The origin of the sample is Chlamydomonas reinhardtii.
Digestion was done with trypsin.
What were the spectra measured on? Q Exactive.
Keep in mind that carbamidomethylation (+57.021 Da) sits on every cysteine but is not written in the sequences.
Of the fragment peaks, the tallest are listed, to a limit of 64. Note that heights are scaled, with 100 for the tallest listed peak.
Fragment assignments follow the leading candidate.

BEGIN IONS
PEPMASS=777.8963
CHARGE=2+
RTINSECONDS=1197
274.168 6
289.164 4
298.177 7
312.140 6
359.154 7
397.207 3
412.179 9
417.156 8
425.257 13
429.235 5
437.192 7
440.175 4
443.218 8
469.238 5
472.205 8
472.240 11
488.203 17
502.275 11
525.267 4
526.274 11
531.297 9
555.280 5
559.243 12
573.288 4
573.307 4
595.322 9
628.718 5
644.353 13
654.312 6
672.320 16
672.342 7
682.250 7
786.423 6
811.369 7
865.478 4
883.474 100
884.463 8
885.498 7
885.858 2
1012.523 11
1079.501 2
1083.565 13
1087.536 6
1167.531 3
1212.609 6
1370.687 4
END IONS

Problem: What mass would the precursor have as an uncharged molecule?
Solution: Neutral mass: 1553.778 Da; formula: (m/z − 1.00728) × 2.

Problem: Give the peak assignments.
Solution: 289.164 = y3 | 502.275 = y6 | 573.307 = y7 | 644.353 = y8 | 786.423 = y10 | 883.474 = y11 | 1012.523 = y12 | 1083.565 = y13 | 1212.609 = y14 | 1370.687 = y16 | 472.240 = b5 | 672.320 = b7 | 525.267 = b6-H2O | 654.312 = b7-H2O

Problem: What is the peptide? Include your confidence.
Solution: LASAEAEPAAAAAAAGGR
Est. probability: 99%

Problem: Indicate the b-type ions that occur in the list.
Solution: b5 and b7.

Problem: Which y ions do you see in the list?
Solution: y3, y6, y7, y8, y10, y11, y12, y13, y14 and y16.

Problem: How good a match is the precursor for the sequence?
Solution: The calculated m/z is 777.8972, so the error is -1.1 ppm.